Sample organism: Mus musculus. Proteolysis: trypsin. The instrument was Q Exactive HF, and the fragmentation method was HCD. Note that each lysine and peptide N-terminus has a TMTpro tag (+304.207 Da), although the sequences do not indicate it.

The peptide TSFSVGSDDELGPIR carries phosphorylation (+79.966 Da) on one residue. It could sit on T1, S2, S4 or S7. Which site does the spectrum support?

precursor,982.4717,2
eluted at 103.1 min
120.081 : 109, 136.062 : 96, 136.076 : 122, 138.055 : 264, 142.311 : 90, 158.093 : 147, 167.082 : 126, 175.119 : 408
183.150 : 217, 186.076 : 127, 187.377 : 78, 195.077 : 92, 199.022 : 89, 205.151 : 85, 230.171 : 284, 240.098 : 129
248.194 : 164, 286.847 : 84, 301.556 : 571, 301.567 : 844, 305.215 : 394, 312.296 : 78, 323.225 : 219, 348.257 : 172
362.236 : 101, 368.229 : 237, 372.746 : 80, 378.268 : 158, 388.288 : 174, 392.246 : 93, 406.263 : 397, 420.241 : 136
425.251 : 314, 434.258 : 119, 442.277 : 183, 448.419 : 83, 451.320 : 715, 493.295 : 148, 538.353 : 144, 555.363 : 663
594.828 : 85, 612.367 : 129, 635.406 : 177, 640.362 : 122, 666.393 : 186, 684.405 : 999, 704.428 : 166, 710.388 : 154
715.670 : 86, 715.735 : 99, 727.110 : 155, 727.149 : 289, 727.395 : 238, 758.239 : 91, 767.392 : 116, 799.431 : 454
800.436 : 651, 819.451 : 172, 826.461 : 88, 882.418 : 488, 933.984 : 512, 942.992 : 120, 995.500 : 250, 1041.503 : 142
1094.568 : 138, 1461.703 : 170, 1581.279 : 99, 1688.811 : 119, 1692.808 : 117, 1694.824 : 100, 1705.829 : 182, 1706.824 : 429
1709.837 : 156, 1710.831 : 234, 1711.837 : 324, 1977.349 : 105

It is on S7, making the peptide TSFSVGS(ph)DDELGPIR. Evidence: b4 at 727.395 and b5 at 826.461. Fits S7. Does not fit S4. The fragment evidence, b2 at 493.295, b3 at 640.362 and b4 at 727.395, agrees with S7 but not with S2. A modification at S7 accounts for b1 at 406.263, b2 at 493.295 and b4 at 727.395, whereas one at T1 does not.

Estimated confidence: high
Peak assignments:
y6 684.405
y5 555.363
y7 799.431
y1 175.119
b1 406.263
cleaved tag 305.215
y4-NH3 425.251
b4 727.395
y3-NH3 368.229
y6-H2O 666.393
y4 442.277
a1 378.268
b2 493.295
y1-NH3 158.093
a3 612.367
b3 640.362
F immonium 120.081
b5 826.461